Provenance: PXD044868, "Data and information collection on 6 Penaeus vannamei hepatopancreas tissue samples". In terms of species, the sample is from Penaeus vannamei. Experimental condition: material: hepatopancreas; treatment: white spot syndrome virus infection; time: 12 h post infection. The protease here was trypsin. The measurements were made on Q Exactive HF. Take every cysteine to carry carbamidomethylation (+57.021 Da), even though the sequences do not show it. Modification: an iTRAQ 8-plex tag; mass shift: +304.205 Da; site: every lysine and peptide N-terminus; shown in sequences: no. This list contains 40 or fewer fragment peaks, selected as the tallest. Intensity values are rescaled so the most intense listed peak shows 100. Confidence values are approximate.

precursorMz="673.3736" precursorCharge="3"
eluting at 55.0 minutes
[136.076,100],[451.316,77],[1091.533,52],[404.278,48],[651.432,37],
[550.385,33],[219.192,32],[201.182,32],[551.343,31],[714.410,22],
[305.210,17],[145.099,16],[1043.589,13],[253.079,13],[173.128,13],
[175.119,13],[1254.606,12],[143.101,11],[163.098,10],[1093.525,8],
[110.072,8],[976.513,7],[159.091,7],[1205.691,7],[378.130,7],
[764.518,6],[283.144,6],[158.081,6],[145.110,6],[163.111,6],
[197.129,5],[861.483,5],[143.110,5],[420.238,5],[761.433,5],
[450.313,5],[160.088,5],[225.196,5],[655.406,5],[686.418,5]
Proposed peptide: VFYFDDYLTVK, confident, 99%
Modifications: only the fixed ones
Calculated mass: 2017.1022 Da
Explained intensity: 65%
Protein match: type I protein arginine methyltransferase (C7M84_000925, A0A423TV72)
Species: Penaeus vannamei
Specificity: one end was not made by the enzyme
Order not shown by the fragments: none
Peak labels:
136.08,Y immonium
305.21,whole tag
378.13,int. FDD
404.28,b1
451.32,y1
550.39,y2
551.34,b2
651.43,y3
686.42,a3
714.41,b3
764.52,y4
861.48,b4
976.51,b5
1091.53,b6
1254.61,b7